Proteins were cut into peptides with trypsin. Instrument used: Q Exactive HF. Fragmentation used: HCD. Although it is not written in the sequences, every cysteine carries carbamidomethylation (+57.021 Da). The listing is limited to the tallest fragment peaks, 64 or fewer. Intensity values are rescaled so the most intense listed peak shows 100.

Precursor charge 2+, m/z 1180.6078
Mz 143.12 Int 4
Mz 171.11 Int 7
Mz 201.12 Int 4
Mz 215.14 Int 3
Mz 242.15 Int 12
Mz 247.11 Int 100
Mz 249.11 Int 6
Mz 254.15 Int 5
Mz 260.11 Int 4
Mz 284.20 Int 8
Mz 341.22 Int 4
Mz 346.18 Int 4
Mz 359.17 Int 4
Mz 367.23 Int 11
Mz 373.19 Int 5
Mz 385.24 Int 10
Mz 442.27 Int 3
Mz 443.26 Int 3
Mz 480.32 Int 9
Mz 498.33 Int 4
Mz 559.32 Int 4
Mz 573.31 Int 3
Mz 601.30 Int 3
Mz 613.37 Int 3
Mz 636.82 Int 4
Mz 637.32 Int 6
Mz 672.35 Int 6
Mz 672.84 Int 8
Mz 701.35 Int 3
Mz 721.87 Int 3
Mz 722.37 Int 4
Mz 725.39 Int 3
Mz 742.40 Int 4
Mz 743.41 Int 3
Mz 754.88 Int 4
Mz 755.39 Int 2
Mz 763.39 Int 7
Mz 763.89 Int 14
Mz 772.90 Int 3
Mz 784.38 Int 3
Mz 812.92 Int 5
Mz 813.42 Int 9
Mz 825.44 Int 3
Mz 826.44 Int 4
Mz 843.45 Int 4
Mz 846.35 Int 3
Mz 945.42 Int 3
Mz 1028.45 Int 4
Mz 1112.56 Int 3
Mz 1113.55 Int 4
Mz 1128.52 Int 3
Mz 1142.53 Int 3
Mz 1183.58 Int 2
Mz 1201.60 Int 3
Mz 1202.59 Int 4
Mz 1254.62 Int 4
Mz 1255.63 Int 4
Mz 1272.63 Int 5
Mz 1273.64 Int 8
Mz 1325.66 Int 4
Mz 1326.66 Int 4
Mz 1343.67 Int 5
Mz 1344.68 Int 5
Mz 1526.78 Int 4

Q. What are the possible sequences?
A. AVLTIDETGTEAAAVTVLQMVPM
Est. probability: 99%
Also possible: -

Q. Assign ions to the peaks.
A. 143.12 = a2 | 171.11 = b2 | 201.12 = internal-VT | 215.14 = internal-LT | 242.15 = internal-LQ | 247.11 = y2 | 260.11 = internal-QM | 284.20 = b3 | 341.22 = internal-VLQ | 346.18 = y3 | 359.17 = internal-QMV | 367.23 = b4-H2O | 373.19 = internal-LQM | 385.24 = b4 | 480.32 = b5-H2O | 498.33 = b5 | 742.40 = b7 | 825.44 = b8-H2O | 843.45 = b8 | 1112.56 = b11-H2O | 1183.58 = b12-H2O | 1201.60 = b12 | 1254.62 = b13-H2O | 1255.63 = b13-H2O iso1 | 1272.63 = b13 | 1325.66 = b14-H2O | 1326.66 = b14-H2O iso1 | 1343.67 = b14 | 1344.68 = b14 iso1

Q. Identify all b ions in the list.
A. b2, b3, b4, b5, b7, b8, b12, b13 and b14.

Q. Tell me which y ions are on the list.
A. y2 and y3.

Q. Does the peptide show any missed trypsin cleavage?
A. No missed sites.